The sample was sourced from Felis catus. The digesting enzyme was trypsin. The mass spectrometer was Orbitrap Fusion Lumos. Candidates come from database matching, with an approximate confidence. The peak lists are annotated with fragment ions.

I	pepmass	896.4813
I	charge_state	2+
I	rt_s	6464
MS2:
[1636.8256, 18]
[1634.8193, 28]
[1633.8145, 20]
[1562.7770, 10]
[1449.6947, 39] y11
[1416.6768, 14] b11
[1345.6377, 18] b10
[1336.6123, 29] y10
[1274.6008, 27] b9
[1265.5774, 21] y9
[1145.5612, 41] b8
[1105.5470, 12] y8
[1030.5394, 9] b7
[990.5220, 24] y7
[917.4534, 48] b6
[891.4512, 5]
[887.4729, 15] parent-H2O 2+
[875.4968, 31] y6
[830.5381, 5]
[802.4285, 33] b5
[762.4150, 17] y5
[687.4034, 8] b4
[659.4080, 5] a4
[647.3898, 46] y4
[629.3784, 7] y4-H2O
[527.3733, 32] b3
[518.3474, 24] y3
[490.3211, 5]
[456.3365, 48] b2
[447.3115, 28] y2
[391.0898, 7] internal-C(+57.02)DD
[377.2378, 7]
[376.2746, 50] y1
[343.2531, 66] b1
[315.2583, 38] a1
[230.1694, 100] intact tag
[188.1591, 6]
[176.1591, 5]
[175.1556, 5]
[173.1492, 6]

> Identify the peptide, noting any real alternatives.
(+229.16)-ILAC(+57.02)DDLDEAAK(+229.16) (0.99)